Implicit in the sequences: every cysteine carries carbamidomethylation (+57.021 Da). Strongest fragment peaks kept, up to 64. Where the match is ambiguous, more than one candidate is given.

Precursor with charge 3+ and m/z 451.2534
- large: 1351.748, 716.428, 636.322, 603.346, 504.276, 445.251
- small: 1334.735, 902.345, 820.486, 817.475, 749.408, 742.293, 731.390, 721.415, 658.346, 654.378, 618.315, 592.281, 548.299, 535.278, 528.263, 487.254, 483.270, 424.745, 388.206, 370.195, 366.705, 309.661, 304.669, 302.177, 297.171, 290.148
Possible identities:
1) HLHFTLVK(hib)DR (prob. 90%)
PTMs: hydroxyisobutyrylation on K8
Formula: C62H98N18O16
Monoisotopic mass: 1350.7408 Da
Error: -1.8 ppm
Intensity explained: 89%
Neutral mass: 1350.738 Da
Residues the ladder does not order: H1-H3, D9-R10
Annotation: 290.148 is y2 +DR, 504.276 is y3 +K(hib), 603.346 is y4 +V, 302.177 is y4++, 716.428 is y5 +L, 817.475 is y6 +T, 388.206 is b3 +HLH, 535.278 is b4 +F, 636.322 is b5 +T, 749.408 is b6 +L, 424.745 is b7++ +V, 487.254 is y3-NH3, 370.195 is b3-H2O, 618.315 is b5-H2O, 309.661 is b5-H2O++, 731.390 is b6-H2O, 721.415 is a6, 445.251 is prec-H2O+++, 1351.748 is prec

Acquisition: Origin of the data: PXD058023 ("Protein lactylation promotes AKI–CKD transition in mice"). The origin of the sample is Mus musculus. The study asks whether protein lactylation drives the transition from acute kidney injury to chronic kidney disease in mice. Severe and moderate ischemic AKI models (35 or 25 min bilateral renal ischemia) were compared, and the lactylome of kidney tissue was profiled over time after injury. Conditions of this sample: material: kidney. The proteins underwent trypsin digestion. The mass spectrometer used for acquisition was timsTOF Pro. Charge deconvolution was applied to those fragments whose charge was readable.